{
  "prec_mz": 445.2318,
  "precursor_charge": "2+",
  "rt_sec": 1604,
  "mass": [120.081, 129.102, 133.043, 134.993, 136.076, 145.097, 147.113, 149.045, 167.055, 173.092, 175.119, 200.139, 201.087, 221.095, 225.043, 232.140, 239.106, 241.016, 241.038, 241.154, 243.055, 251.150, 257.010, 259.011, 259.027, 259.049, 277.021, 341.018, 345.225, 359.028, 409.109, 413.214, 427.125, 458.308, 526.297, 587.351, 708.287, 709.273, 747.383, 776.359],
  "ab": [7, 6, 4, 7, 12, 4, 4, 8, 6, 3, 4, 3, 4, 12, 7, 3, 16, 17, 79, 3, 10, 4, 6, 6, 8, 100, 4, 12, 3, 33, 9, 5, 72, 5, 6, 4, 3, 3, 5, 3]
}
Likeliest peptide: AAC[Carbamidomethyl]ELLGR
P(correct): 0.90
Elemental formula: C36H64N12O12S | Precursor mass error: +0.3 ppm | Bonds covered: 6 of 7 | From protein: Adenine phosphoribosyltransferase (APRT, P07741) | Protein positions: 138-145 | Organism: Homo sapiens | Observed mass: 888.449 Da | Peptide ends: one end was not made by the enzyme | Order taken from the database: none
Fragment matches: 133.043 [imm C(cam)], 175.119 [y1], 232.140 [y2], 345.225 [y3], 458.308 [y4], 587.351 [y5], 747.383 [y6]

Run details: The sample is from Homo sapiens. Proteins were subjected to digestion with trypsin. Fragmentation: HCD; instrument: Q Exactive HF.